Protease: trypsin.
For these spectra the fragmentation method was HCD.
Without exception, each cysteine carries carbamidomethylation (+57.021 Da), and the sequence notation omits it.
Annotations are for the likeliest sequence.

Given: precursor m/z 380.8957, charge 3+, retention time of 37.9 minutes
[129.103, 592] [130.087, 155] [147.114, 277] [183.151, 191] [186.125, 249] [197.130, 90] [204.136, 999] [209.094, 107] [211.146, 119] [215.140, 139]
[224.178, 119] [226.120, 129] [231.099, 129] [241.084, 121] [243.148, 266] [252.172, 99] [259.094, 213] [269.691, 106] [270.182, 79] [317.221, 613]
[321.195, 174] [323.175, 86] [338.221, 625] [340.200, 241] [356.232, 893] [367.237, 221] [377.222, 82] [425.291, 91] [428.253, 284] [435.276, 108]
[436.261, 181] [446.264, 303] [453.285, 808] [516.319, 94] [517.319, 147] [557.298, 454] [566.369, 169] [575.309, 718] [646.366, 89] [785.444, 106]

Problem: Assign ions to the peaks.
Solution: 129.103 -> y1-H2O; 130.087 -> y1-NH3; 147.114 -> y1; 183.151 -> LP-CO internal; 186.125 -> y2-H2O; 204.136 -> y2; 211.146 -> LP internal; 226.120 -> b2-NH3; 231.099 -> EE-CO internal; 241.084 -> EE-H2O internal; 243.148 -> b2; 259.094 -> EE internal; 317.221 -> y3; 338.221 -> b3-H2O; 356.232 -> b3; 425.291 -> a4; 428.253 -> y4-H2O; 435.276 -> b4-H2O; 436.261 -> b4-NH3; 446.264 -> y4; 453.285 -> b4; 557.298 -> y5-H2O; 566.369 -> b5; 575.309 -> y5; 785.444 -> y7

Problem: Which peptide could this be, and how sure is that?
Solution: NKLPIEELGK (0.99)

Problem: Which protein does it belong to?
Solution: Aprataxin and PNK-like factor (APLF, Q8IW19), residues 294 to 303.

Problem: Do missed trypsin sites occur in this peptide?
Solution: The missed-cleavage count is 1, with no cut after K2.

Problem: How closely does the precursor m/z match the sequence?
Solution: The theoretical m/z is 380.8923, which gives an error of +9.0 ppm.